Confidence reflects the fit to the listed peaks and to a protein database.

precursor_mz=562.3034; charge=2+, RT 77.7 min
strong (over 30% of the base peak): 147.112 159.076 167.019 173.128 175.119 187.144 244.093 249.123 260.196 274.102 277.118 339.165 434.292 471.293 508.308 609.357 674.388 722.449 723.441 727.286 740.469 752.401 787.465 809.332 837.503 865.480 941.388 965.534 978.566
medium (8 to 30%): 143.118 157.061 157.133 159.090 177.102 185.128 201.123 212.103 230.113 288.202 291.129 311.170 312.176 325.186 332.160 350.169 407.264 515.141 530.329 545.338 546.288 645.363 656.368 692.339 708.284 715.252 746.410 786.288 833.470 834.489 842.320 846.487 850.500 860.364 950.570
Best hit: SADQLTTFLK (secure, 99%)
Modified residues: none
Molecular formula: C50H82N12O17
Precursor mass error: +0.1 ppm
Bonds covered: 8 of 9
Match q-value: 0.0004
Matched peaks:
| m/z | ion |
|---|---|
| 147.112 | y1 |
| 159.076 | b2 |
| 260.196 | y2 |
| 274.102 | b3 |
| 332.160 | TTF-H2O internal |
| 350.169 | TTF internal |
| 407.264 | y3 |
| 508.308 | y4 |
| 609.357 | y5 |
| 722.449 | y6 |
| 833.470 | y7-NH3 |
| 850.500 | y7 |
| 965.534 | y8 |

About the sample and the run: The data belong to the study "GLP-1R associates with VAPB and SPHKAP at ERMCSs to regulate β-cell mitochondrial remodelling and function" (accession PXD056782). The sample derives from Rattus norvegicus. The study asks how the activated GLP-1 receptor in pancreatic beta cells links to mitochondrial remodelling. Anti-FLAG co-immunoprecipitates from rat INS-1 832/3 cells stably expressing SNAP/FLAG-tagged human GLP-1R were analysed by label-free LC-MS/MS to define receptor interactors under vehicle versus brief agonist stimulation. Sample details: material: beta cell line (insulinoma cells); extract: anti-FLAG co-immunoprecipitate, on-bead tryptic digest. Digestion was done with trypsin. Note that the data were acquired on Q Exactive with HCD fragmentation.